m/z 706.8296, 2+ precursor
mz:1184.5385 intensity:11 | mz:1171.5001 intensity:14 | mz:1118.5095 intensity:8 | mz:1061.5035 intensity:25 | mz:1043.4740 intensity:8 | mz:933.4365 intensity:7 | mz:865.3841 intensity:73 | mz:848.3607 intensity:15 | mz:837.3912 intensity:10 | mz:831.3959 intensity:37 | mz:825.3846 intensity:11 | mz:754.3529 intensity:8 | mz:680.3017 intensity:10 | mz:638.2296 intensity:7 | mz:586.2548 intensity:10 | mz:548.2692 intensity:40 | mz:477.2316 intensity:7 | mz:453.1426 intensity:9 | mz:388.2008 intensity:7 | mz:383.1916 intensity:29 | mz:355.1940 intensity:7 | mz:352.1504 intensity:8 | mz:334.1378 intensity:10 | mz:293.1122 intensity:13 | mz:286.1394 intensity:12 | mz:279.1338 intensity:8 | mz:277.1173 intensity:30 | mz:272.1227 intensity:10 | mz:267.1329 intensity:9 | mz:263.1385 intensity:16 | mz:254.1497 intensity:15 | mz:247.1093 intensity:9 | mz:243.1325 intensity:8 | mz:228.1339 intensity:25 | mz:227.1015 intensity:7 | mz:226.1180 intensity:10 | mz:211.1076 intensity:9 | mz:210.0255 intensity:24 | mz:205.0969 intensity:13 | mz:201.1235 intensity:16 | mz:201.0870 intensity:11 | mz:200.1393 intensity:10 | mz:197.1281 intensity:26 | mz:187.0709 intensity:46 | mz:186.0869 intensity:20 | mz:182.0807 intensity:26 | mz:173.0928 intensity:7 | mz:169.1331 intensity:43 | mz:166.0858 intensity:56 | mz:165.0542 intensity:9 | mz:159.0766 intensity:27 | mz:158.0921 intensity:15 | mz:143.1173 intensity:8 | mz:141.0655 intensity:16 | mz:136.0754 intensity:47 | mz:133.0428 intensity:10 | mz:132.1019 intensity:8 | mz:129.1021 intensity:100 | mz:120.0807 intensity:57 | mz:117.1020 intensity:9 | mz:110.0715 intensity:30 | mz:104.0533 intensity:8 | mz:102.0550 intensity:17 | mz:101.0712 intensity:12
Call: KVC[Carbamidomethyl]YEGQPVGEF
Certainty: high, 99%
Modified residues: carbamidomethylation on C3
Molecular formula: C63H93N15O20S
Precursor error: +0.3 ppm
Share of listed intensity explained: 40%
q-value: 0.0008
Species: Homo sapiens
Fragment ions: b7+ = 865.3841 | immonium F = 120.0807 | y1+ = 166.0858 | immonium Y = 136.0754 | y5+ = 548.2692 | y2-H2O+ = 277.1173 | internal-PVGE = 383.1916 | b9+ = 1061.5035 | immonium E = 102.0550 | b7-NH3+ = 848.3607 | internal-PVG = 254.1497 | immonium Q = 101.0712 | internal-VGE = 286.1394 | immonium C(cam) = 133.0428 | y3-H2O+ = 334.1378 | b5+ = 680.3017 | a7+ = 837.3912 | internal-C[Carbamidomethyl]YE = 453.1426 | y3+ = 352.1504 | b3+ = 388.2008

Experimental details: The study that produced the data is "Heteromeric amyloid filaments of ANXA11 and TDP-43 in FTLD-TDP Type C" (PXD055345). The sample analysed here came from Homo sapiens. Sample conditions: material: prefrontal cortex, sarkosyl-insoluble filament extract; clinical group: FTLD-TDP type C; extract: sarkosyl-insoluble, chymotrypsin digest; fraction: 1. Cleavage enzyme: chymotrypsin. MS2 spectra: HCD, acquired on Q Exactive Plus.